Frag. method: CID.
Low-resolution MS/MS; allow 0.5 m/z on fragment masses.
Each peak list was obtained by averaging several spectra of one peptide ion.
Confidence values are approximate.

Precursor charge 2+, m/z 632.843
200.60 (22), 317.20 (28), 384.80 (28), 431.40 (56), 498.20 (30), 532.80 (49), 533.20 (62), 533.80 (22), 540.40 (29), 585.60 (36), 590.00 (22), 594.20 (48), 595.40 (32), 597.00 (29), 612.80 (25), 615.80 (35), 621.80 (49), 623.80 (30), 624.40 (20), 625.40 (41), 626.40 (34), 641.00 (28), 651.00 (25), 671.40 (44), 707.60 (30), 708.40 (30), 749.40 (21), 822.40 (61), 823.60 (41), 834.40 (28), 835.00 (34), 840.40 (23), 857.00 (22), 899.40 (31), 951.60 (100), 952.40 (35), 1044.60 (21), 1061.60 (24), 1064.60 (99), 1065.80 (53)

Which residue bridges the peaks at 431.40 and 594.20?
Peak-to-peak difference 162.80; matches tyrosine (Y), residue mass 163.06.

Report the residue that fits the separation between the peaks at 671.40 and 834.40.
The interval measures 163.00 and matches tyrosine (Y), residue mass 163.06.

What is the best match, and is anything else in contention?
SLLEDIYNLGK (99%)

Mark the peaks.
951.60 -> y8, 1064.60 -> y9, 533.20 -> y9^2, 822.40 -> y7, 431.40 -> y4, 594.20 -> y5, 671.40 -> b6, 823.60 -> y7 iso1, 952.40 -> y8 iso1, 707.60 -> y6, 623.80 -> precursor-H2O^2, 540.40 -> b5-H2O, 834.40 -> b7, 317.20 -> y3, 1061.60 -> b9, 1044.60 -> b9-NH3